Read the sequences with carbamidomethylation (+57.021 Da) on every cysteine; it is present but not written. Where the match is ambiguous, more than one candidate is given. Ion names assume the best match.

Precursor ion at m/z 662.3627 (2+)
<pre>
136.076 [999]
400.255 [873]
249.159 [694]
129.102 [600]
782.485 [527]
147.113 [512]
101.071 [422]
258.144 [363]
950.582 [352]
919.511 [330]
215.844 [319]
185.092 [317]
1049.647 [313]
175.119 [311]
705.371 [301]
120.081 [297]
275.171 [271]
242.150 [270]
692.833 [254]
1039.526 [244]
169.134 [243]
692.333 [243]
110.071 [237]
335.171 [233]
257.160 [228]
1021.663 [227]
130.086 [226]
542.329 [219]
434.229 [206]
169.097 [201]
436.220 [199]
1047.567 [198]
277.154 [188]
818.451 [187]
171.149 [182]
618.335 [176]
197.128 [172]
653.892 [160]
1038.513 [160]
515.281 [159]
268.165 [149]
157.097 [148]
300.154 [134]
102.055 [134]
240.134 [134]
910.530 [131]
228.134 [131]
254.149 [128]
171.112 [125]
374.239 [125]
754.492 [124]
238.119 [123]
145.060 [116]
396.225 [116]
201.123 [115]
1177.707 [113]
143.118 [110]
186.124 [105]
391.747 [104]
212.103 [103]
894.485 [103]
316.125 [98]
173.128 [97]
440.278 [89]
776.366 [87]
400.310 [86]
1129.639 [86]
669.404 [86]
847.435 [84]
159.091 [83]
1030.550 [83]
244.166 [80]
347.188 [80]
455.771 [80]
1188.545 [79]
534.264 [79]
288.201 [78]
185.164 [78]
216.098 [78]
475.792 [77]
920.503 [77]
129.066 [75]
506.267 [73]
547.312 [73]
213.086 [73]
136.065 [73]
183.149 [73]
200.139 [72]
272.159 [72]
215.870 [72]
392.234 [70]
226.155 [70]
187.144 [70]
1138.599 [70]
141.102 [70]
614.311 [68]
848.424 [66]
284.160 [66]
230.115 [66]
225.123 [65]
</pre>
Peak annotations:
147.113  y1 +K
347.188  y3 +AE
434.229  y4 +S
547.312  y5 +I
618.335  y6 +A
705.371  y7 +S
818.451  y8 +L
919.511  y9 +T
1047.567  y10 +Q
277.154  b2 +YL
506.267  b4 +QT
129.102  y1-H2O
130.086  y1-NH3
258.144  y2-H2O
515.281  y10-H2O^2+
1030.550  b10-H2O
249.159  a2
254.149  int(LSA-H2O)
272.159  int(LSA)
101.071  imm(Q)
102.055  imm(E)
136.076  imm(Y)
Leading candidate: YLQTLSAISAEK
Chance of being right: 0.99
Modifications: none
Elemental formula: C59H98N14O20
Monoisotopic mass: 1322.7082 Da
Explained intensity: 34%
Cleavages seen: 9 of 11

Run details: Cleaved with trypsin. Which instrument and fragmentation? Q Exactive HF-X and HCD.